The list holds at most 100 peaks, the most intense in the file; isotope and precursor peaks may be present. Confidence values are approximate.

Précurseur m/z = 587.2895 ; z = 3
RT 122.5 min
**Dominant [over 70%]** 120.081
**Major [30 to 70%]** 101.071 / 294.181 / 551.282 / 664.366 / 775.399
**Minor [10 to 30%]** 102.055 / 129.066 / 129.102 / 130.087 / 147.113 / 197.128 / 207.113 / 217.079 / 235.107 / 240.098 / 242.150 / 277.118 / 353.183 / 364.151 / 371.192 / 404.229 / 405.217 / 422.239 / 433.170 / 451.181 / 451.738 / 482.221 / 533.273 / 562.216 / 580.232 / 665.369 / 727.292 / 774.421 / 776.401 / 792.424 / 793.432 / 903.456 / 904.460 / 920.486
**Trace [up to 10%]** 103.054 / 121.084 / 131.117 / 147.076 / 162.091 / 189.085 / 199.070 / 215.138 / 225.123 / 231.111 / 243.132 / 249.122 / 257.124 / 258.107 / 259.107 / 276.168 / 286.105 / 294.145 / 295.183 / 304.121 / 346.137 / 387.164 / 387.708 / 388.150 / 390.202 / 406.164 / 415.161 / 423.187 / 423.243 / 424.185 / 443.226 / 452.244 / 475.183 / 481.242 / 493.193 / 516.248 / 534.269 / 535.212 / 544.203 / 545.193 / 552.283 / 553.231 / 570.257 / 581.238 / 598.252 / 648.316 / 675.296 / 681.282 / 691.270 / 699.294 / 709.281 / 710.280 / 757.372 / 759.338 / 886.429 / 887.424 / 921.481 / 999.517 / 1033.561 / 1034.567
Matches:
1) FSSEFELQQLEQFK (almost certain)
Elemental formula: C81H118N18O26 | Explained intensity: 80% | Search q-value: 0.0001 | Source protein: Aminopeptidase N (Anpep, P97449) | Location: 908-921 | Organism: Mus musculus | Precursor neutral mass: 1758.847 Da
Annotation: 147.113: y1 +K; 294.181: y2 +F; 422.239: y3 +Q; 551.282: y4 +E; 664.366: y5 +L; 792.424: y6 +Q; 920.486: y7 +Q; 1033.561: y8 +L; 235.107: b2 +FS; 451.181: b4 +SE; 598.252: b5 +F; 727.292: b6 +E; 129.102: y1-H2O; 130.087: y1-NH3; 276.168: y2-H2O; 404.229: y3-H2O; 405.217: y3-NH3; 533.273: y4-H2O; 774.421: y6-H2O; 775.399: y6-NH3; 387.708: y6-H2O++; 903.456: y7-NH3; 451.738: y7-H2O++; 433.170: b4-H2O; 709.281: b6-H2O; 207.113: a2; 294.145: a3; 423.187: a4; 570.257: a5; 699.294: a6; 189.085: int. SE-CO; 199.070: int. SE-H2O; 215.138: int. EL-CO; 217.079: int. SE; 225.123: int. EL-H2O; 240.098: int. EQ-H2O; 242.150: int. LQ; 243.132: int. EL; 249.122: int. EF-CO; 257.124: int. QQ; 258.107: int. EQ; 259.107: int. EF-H2O; 277.118: int. EF; 346.137: int. SEF-H2O; 353.183: int. ELQ-H2O; 364.151: int. SEF; 371.192: int. ELQ; 390.202: int. FEL; 493.193: int. SEFE; 101.071: Q immonium; 102.055: E immonium; 120.081: F immonium; 121.084: F immonium iso1; 295.183: y2 iso1; 423.243: y3 iso1; 452.244: y7-H2O++ iso1; 552.283: y4 iso1; 665.369: y5 iso1; 710.280: b6-H2O iso1; 776.401: y6-NH3 iso1; 793.432: y6 iso1; 904.460: y7-NH3 iso1; 1034.567: y8 iso1

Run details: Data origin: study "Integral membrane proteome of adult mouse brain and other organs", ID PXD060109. The origin of the sample is Mus musculus. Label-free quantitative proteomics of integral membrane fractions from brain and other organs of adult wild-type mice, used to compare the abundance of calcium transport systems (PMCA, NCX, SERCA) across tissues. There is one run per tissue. Digestion enzyme: trypsin.